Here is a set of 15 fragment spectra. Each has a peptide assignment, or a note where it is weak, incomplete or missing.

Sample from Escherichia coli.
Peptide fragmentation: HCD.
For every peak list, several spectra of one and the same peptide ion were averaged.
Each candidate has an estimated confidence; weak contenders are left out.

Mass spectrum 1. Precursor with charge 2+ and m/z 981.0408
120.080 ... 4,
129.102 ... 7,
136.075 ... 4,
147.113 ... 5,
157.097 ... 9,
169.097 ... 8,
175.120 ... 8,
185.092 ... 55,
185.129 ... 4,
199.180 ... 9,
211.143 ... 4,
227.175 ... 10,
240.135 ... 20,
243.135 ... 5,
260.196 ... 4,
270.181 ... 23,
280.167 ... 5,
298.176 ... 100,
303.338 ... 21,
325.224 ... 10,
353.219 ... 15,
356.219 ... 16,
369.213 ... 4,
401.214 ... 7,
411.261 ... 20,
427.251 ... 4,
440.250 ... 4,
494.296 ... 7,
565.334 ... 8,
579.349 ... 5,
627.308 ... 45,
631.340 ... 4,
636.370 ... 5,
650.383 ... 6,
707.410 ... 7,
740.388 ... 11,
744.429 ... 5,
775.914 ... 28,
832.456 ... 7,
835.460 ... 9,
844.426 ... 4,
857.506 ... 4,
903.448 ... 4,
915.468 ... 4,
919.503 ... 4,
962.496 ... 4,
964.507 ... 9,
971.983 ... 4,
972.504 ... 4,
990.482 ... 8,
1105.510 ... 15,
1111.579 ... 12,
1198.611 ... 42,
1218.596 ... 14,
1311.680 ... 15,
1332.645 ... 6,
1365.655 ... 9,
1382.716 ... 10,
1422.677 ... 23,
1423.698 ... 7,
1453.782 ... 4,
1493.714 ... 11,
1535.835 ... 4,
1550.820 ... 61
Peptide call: [+42.0106]-AAILPAAISFEQAAASFLK 99%
Peak assignments: y1 at 147.113, y2 at 260.196, y4 at 494.296, y5 at 565.334, y6 at 636.370, y7 at 707.410, y8 at 835.460, y9 at 964.507, y10 at 1111.579, y11 at 1198.611, y12 at 1311.680, y13 at 1382.716, y14 at 1453.782, y15 at 1550.820, y15(2+) at 775.914, y16(2+) at 832.456, b2 at 185.092, b3 at 298.176, b4 at 411.261, b6 at 579.349, b7 at 650.383, y1-H2O at 129.102, b3-H2O at 280.167, a2 at 157.097, a3 at 270.181, int. PA at 169.097, int. AI at 185.129, int. IL-CO at 199.180, int. LP at 211.143, int. IL at 227.175, int. PAA at 240.135, int. LPAA at 353.219, int. PAAIS at 440.250, imm F at 120.080

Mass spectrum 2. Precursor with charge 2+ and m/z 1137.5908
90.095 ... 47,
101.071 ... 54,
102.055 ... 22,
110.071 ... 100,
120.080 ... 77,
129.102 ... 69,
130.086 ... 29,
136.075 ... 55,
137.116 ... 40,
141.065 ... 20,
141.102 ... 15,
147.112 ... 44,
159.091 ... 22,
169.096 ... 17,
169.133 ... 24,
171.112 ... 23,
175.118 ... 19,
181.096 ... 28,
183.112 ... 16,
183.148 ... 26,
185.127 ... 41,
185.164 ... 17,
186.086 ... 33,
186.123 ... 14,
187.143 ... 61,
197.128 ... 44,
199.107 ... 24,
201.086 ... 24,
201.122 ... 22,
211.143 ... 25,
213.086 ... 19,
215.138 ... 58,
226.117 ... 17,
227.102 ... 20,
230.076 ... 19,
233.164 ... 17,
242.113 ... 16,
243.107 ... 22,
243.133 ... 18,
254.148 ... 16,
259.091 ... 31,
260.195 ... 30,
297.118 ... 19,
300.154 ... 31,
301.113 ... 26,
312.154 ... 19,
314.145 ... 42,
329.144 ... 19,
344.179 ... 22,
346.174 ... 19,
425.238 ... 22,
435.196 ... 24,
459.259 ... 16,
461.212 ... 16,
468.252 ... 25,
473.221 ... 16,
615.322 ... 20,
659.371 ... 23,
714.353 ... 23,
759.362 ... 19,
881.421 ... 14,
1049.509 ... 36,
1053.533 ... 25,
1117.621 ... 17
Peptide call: TLEEVEAINLLPAHEFPTDK[+8.0142] 90%
Peak assignments: y4 at 468.252, y5 at 615.322, y7 at 881.421, y9 at 1049.509, b2 at 215.138, b3 at 344.179, b4 at 473.221, y1-H2O at 137.116, b2-H2O at 197.128, a2 at 187.143, int. VEA at 300.154, int. FPT at 346.174, int. PAHE at 435.196, imm E at 102.055, imm H at 110.071, imm F at 120.080

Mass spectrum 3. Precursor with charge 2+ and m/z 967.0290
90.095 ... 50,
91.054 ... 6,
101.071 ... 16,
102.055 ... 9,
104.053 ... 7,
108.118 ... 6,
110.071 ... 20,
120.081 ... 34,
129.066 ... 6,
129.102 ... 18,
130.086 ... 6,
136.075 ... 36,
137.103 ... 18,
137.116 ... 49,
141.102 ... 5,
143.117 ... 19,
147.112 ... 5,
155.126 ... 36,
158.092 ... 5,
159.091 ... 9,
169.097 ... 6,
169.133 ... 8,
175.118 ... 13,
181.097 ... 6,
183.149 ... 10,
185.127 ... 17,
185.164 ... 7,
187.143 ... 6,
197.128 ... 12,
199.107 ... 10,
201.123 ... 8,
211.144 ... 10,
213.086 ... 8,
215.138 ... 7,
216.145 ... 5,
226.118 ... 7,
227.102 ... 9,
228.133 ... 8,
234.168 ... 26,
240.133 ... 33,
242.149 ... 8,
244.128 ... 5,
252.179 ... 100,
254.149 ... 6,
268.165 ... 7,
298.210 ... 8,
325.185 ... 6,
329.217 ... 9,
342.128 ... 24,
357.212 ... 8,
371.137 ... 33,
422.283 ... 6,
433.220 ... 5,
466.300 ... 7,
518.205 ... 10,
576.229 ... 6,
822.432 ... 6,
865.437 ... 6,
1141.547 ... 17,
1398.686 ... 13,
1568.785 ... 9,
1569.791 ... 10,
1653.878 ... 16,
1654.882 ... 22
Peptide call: AVDNALR[+10.0083]DFELSGIGLPK[+8.0142] 90%
Peak assignments: y1 at 155.126, y2 at 252.179, y4 at 422.283, b8 at 865.437, b10 at 1141.547, b13 at 1398.686, b15 at 1568.785, y1-H2O at 137.116, y2-H2O at 234.168, a2 at 143.117, int. GIG at 228.133, int. GLP at 268.165, imm E at 102.055, imm F at 120.081, b15+i at 1569.791

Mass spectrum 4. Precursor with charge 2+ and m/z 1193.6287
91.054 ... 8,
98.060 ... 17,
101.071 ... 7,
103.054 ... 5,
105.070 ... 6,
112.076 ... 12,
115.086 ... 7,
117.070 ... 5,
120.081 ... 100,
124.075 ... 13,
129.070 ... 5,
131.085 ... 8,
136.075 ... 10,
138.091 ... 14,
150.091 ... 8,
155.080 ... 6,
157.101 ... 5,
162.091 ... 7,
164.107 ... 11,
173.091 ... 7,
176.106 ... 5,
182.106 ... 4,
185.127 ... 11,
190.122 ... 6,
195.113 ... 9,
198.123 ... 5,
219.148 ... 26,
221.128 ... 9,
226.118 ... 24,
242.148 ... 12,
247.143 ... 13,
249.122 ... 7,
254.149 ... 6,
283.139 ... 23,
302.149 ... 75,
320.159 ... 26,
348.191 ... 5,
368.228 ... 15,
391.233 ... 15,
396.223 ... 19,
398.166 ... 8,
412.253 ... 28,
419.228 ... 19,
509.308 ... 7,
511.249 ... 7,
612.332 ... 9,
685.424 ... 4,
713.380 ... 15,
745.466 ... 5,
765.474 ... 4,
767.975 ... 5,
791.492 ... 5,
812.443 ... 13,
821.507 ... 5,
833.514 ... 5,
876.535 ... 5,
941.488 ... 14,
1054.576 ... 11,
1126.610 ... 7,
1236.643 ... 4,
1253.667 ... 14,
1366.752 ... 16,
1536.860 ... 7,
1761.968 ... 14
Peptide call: ATFVVDPQ[+0.9840]GIIQ[+0.9840]AIEVTAEGIGR 50% or none of these 50%
Peak assignments: b2 at 173.091, b3 at 320.159, b4 at 419.228, b2-H2O at 155.080, b3-H2O at 302.149, b12-H2O at 1253.667, a4 at 391.233, int. TFV at 348.191, imm F at 120.081

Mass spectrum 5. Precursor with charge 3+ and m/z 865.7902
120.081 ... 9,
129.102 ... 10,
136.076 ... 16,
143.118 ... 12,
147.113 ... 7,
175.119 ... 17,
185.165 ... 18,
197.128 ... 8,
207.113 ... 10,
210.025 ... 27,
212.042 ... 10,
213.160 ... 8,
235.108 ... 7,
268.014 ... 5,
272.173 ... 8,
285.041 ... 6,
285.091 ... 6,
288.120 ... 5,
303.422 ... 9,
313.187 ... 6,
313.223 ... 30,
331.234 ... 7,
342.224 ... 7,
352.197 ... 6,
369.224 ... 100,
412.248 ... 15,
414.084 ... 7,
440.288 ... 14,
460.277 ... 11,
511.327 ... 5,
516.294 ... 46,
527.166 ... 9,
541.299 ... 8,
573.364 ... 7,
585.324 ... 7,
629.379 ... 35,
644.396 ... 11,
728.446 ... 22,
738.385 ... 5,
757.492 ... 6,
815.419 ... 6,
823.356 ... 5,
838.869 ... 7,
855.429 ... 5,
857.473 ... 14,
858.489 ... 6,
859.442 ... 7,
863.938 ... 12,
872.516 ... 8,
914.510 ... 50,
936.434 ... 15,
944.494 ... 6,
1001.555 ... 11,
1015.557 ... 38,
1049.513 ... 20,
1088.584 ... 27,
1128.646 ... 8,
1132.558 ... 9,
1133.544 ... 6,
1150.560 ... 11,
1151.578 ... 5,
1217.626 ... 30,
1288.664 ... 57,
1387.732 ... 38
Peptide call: M[+15.9949]RHVGDRVAAVVAESEDIALEALK 98%
Peak assignments: y1 at 147.113, y3 at 331.234, y4 at 460.277, y5 at 573.364, y6 at 644.396, y8 at 872.516, y9 at 1001.555, y10 at 1088.584, y11 at 1217.626, y12 at 1288.664, y13 at 1387.732, y1-H2O at 129.102, y3-H2O at 313.223, int. AES at 288.120

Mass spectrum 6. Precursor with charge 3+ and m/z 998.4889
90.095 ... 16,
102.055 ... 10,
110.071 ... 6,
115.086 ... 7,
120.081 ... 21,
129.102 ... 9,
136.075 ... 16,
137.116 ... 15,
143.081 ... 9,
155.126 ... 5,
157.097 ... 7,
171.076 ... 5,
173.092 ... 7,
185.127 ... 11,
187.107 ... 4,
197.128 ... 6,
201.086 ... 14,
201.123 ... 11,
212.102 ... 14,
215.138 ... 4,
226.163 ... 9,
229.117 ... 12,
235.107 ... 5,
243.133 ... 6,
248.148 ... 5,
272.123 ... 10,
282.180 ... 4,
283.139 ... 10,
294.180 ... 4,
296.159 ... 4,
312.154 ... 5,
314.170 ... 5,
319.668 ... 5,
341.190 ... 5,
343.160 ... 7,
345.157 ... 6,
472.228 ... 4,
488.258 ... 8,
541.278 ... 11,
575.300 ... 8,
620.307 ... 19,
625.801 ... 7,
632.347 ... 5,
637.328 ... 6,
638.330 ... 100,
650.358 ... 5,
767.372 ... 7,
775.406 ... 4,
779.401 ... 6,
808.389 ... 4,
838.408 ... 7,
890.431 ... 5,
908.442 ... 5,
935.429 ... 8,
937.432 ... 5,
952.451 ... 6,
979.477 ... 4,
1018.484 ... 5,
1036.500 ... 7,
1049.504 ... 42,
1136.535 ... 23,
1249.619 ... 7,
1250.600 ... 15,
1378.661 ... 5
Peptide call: no peptide assigned

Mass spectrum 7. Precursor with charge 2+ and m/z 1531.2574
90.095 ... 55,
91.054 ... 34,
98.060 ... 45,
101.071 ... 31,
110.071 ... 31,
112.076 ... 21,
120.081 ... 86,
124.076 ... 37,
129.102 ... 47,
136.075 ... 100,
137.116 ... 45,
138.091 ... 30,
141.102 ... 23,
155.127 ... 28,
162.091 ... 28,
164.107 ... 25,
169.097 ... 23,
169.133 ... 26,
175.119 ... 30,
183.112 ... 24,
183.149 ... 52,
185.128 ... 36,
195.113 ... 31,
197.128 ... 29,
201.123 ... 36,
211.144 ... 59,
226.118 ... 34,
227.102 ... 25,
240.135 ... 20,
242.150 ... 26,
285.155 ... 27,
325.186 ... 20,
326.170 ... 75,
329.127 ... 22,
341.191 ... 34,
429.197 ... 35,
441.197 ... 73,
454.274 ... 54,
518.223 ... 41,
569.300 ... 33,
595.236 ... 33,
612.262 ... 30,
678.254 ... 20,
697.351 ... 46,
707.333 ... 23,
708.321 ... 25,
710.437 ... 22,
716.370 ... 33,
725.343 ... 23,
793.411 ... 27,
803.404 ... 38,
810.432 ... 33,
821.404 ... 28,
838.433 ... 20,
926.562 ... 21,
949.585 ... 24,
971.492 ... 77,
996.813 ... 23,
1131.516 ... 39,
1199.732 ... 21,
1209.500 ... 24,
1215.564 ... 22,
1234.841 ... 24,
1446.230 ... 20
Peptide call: LPLDDNGILFIENVGN[+0.9840]LVC[+57.0215]PASFDLGEK[+0.9840] 30% or LPLDDNGILFIEN[+0.9840]VGNLVC[+57.0215]PASFDLGEK[+0.9840] 30% or none of these 40%
Peak assignments, taking the likeliest candidate: b2 at 211.144, b7 at 725.343, b8 at 838.433, b7-H2O at 707.333, b7-NH3 at 708.321, b8-NH3 at 821.404, a2 at 183.149, a7 at 697.351, a8 at 810.432, imm F at 120.081

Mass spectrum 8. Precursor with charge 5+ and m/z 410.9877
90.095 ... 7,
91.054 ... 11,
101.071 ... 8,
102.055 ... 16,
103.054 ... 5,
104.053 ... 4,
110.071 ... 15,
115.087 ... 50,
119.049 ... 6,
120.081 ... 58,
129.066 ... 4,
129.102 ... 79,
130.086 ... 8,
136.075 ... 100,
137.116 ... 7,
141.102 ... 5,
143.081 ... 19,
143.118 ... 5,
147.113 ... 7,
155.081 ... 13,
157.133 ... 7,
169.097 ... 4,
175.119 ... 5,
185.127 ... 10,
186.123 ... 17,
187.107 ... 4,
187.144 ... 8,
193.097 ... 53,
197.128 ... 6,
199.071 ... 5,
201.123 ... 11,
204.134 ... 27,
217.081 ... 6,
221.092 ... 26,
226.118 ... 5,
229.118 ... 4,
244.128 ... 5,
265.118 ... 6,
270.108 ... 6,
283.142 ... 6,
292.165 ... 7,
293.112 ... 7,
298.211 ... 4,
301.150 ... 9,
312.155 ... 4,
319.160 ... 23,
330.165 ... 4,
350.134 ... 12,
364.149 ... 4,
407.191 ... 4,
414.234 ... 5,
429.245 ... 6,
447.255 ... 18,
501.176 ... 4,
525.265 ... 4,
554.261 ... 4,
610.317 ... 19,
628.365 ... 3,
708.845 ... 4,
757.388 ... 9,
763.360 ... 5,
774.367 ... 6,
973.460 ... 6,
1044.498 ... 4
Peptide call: DITLAM[+15.9949]DC[+57.0215]AASEFYKDGK 99%
Peak assignments: y1 at 147.113, y2 at 204.134, y3 at 319.160, y4 at 447.255, y5 at 610.317, y6 at 757.388, y8 at 973.460, y9 at 1044.498, b2 at 229.118, b3 at 330.165, y1-H2O at 129.102, y1-NH3 at 130.086, y2-H2O at 186.123, y2-NH3 at 187.107, y3-H2O at 301.150, y4-H2O at 429.245, b3-H2O at 312.155, a2 at 201.123, int. SEF at 364.149, int. YKD at 407.191, int. FYKD at 554.261, imm E at 102.055, imm M at 104.053, imm F at 120.081, imm Y at 136.075

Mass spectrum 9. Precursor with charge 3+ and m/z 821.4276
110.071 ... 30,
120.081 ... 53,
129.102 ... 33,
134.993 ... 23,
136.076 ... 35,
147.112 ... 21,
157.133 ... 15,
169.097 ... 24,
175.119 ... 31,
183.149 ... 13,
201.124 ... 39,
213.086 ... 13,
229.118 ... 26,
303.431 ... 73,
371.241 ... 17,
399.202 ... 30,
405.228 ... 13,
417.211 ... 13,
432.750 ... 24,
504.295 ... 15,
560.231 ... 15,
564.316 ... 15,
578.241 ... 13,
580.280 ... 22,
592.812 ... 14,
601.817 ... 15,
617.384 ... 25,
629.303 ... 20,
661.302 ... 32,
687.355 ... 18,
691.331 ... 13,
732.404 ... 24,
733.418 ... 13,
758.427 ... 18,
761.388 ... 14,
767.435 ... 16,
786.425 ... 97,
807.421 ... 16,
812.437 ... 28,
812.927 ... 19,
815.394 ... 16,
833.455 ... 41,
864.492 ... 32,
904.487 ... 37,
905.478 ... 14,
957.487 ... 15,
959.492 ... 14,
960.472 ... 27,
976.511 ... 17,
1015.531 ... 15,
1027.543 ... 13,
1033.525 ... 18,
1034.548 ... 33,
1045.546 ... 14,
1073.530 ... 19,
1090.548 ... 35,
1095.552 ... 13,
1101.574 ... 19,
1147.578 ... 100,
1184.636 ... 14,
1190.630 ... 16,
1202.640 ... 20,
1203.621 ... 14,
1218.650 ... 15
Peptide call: [+45.9877]-LRGWQVPAFTLGGEATDIVVMR 99%
Peak assignments: y1 at 175.119, y3 at 405.228, y4 at 504.295, y5 at 617.384, y6 at 732.404, y7 at 833.455, y8 at 904.487, y9 at 1033.525, y10 at 1090.548, y11 at 1147.578, y19(2+) at 1045.546, b5 at 687.355, b6 at 786.425, b9 at 1101.574, b10 at 1202.640, b10(2+) at 601.817, b15(2+) at 815.394, y9-H2O at 1015.531, y10-NH3 at 1073.530, b10-H2O at 1184.636, b10-H2O(2+) at 592.812, int. PA at 169.097, int. DI-CO at 201.124, int. DI at 229.118, int. PAFT at 417.211, imm F at 120.081, y6+i at 733.418, y8+i at 905.478

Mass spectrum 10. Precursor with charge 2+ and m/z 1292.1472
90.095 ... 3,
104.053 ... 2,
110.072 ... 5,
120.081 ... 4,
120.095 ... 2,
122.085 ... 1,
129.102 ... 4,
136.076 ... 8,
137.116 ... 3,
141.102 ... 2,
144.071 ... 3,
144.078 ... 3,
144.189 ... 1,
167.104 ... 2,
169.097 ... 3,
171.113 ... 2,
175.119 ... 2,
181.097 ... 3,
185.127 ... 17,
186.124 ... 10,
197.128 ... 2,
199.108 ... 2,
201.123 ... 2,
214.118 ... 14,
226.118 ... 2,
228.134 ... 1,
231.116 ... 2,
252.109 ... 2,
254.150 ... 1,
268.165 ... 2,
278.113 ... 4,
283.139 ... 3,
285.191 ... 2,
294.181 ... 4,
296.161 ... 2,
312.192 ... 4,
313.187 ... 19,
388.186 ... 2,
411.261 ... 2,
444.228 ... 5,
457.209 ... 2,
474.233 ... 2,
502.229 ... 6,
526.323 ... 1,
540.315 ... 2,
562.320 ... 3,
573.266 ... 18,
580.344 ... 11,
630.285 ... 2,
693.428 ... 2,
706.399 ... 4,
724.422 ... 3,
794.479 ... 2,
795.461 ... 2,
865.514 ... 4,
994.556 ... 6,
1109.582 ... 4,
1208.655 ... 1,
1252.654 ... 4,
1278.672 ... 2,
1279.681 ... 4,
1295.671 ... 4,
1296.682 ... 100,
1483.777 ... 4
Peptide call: NVVMITAQ[+0.9840]NHGFAVDEATLPAN[+0.9840]LR 30% or NVVMITAQN[+0.9840]HGFAVDEATLPAN[+0.9840]LR 20% or NVVMITAQ[+0.9840]N[+0.9840]HGFAVDEATLPANLR 20% or NVVMITAQN[+0.9840]HGFAVDEATLPANLR[+0.9840] 10% or none of these 20%
Peak assignments, taking the likeliest candidate: y1 at 175.119, b2 at 214.118, b3 at 313.187, b4 at 444.228, y12-H2O at 1252.654, b3-NH3 at 296.161, a2 at 186.124, a3 at 285.191, int. TLP-H2O at 294.181, int. TLP at 312.192, imm M at 104.053, imm H at 110.072, imm F at 120.081

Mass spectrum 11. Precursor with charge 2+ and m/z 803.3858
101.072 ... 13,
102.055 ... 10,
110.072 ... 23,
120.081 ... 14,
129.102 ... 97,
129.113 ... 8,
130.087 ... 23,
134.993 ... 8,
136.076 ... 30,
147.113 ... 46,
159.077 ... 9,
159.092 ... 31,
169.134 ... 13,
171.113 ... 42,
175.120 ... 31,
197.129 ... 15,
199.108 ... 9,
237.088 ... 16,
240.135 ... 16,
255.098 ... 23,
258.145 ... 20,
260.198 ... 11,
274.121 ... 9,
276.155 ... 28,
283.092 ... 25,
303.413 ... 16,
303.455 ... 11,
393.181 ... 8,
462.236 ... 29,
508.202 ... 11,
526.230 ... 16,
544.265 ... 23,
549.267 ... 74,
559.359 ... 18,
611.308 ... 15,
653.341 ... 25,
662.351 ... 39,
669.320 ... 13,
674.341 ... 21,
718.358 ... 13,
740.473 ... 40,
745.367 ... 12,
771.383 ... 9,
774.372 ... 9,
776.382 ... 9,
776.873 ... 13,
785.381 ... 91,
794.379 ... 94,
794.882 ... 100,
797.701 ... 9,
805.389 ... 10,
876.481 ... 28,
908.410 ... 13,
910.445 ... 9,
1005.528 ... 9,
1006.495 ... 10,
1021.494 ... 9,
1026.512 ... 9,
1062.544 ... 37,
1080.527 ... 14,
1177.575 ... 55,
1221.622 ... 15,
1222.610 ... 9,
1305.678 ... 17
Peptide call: [+42.0106]-EEKDGETIISWEK 95%
Peak assignments: y1 at 147.113, y2 at 276.155, y3 at 462.236, y4 at 549.267, y5 at 662.351, y7 at 876.481, y8 at 1005.528, y9 at 1062.544, y10 at 1177.575, y11 at 1305.678, y11(2+) at 653.341, y1-H2O at 129.102, y1-NH3 at 130.087, y2-H2O at 258.145, b2-H2O at 283.092, precursor-H2O(2+) at 794.379, precursor-NH3(2+) at 794.882, int. SW at 274.121, imm E at 102.055, imm W at 159.092

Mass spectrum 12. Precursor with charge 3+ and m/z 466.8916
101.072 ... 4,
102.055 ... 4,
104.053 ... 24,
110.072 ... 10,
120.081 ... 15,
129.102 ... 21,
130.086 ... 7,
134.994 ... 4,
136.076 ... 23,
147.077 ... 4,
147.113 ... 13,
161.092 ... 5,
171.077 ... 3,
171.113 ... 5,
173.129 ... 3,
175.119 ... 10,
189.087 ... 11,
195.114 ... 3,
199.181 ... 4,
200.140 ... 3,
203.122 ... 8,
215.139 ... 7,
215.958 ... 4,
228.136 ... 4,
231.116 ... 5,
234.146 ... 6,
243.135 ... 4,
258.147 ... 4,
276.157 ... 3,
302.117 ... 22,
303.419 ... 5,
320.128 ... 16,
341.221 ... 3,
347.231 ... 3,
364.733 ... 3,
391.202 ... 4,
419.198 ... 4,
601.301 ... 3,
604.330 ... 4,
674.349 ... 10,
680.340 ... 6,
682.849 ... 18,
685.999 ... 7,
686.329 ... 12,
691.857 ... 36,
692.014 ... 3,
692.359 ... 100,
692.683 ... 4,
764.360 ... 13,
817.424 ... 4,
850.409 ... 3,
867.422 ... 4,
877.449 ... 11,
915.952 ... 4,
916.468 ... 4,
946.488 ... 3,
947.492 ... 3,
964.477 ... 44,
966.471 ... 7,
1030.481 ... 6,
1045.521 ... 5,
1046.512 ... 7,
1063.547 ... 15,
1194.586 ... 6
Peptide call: TSM[+15.9949]VSLC[+57.0215]EQLSK 99%
Peak assignments: y1 at 147.113, y2 at 234.146, y3 at 347.231, y5 at 604.330, y6 at 764.360, y7 at 877.449, y8 at 964.477, y9 at 1063.547, b2 at 189.087, y1-H2O at 129.102, y1-NH3 at 130.086, y9-NH3 at 1046.512, b2-H2O at 171.077, a2 at 161.092, imm Q at 101.072, imm E at 102.055, imm M at 104.053

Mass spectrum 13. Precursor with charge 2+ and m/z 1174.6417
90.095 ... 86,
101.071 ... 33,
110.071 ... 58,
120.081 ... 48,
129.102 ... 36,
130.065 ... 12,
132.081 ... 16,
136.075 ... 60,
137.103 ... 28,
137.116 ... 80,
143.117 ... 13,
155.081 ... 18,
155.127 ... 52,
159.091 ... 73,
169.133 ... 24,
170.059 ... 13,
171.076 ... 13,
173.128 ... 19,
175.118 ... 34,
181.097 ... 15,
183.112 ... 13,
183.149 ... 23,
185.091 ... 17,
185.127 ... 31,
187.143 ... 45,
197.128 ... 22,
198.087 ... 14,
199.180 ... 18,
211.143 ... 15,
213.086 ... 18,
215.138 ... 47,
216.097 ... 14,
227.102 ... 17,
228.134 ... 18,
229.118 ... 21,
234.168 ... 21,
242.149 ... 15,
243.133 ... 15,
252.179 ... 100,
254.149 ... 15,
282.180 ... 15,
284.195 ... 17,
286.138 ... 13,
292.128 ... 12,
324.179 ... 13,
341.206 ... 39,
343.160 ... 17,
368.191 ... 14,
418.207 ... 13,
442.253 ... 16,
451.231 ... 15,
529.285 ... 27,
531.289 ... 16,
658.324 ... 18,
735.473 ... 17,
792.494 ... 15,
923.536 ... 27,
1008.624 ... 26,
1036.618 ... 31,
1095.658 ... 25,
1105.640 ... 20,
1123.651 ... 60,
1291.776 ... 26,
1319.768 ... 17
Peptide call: R[+10.0083]VVVTGLGMLSPVGNTVESTWK[+8.0142] 99%
Peak assignments: y1 at 155.127, y2 at 341.206, y3 at 442.253, y4 at 529.285, y5 at 658.324, b7 at 735.473, b8 at 792.494, b9 at 923.536, b10 at 1036.618, b11 at 1123.651, b13 at 1319.768, y1-H2O at 137.116, y2-NH3 at 324.179, b11-H2O at 1105.640, a10 at 1008.624, a11 at 1095.658, a13 at 1291.776, int. GLG at 228.134, int. PVG at 254.149, int. PVGN at 368.191, imm W at 159.091

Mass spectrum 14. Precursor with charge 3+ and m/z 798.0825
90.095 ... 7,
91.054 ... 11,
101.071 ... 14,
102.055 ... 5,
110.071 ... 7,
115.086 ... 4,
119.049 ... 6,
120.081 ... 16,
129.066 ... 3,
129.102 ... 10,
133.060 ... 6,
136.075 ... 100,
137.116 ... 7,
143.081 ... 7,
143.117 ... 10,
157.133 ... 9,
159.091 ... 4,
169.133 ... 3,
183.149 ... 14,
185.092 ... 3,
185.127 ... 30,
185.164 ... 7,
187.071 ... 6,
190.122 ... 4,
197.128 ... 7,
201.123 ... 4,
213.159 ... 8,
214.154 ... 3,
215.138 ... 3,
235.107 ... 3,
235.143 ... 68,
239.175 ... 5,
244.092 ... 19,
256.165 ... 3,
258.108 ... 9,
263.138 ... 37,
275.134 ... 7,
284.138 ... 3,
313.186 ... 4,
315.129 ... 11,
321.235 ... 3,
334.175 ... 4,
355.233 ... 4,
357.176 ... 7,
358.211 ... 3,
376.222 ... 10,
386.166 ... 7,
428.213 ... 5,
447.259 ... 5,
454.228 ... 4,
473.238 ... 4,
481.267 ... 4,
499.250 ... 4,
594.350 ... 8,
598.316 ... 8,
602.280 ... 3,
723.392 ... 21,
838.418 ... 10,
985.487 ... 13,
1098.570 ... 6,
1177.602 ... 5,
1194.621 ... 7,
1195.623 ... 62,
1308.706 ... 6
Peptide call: YVLAVAAD[+57.0215]QLPLFDELC[+57.0215]K[+57.0215]R[+57.0215] 30% or YVLAVAADQLPLFDE[+57.0215]LC[+57.0215]K[+57.0215]R[+57.0215] 5% or YVLAVAADQLPLFD[+57.0215]ELC[+57.0215]K[+57.0215]R[+57.0215] 5% or YVLAVAAD[+57.0215]QLPLFDE[+57.0215]LC[+57.0215]KR[+57.0215] 5% or none of these 55%
Peak assignments, taking the likeliest candidate: y8 at 1194.621, b2 at 263.138, b3 at 376.222, b4 at 447.259, y8-NH3 at 1177.602, b3-H2O at 358.211, a2 at 235.143, int. AVAA at 313.186, int. AAD[+57.0215] at 315.129, int. LAVA at 355.233, int. PLFD at 473.238, int. PLFDE at 602.280, imm Q at 101.071, imm E at 102.055, imm F at 120.081, imm Y at 136.075

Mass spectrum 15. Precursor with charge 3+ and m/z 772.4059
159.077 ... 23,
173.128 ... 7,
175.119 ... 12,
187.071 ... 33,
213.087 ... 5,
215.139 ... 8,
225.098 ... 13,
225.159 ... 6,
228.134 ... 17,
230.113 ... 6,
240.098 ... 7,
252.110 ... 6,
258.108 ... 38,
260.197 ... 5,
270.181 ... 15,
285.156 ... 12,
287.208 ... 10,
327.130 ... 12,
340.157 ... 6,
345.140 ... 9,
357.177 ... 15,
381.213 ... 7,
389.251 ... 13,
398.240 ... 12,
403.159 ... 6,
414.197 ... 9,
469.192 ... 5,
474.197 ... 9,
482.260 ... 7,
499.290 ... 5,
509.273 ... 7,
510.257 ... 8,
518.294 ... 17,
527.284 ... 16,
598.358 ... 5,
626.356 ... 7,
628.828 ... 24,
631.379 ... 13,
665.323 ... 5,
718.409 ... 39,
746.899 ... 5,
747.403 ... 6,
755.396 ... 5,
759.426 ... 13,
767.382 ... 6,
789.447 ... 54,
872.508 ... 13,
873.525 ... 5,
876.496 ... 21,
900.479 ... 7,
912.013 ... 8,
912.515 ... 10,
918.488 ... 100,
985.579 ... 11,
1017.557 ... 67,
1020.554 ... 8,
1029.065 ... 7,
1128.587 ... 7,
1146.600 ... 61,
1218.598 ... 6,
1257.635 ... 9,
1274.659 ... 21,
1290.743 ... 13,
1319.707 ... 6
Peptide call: DAASF[+0.9840]APLHNPAHLIGIEEALK 90%
Peak assignments: y2 at 260.197, y7 at 759.426, y8 at 872.508, y12 at 1290.743, y16(2+) at 876.496, y17(2+) at 912.013, b2 at 187.071, b3 at 258.108, b4 at 345.140, y19-H2O(2+) at 1020.554, b3-H2O at 240.098, b4-H2O at 327.130, a2 at 159.077, a3 at 230.113, y8+i at 873.525, y17(2+)+i at 912.515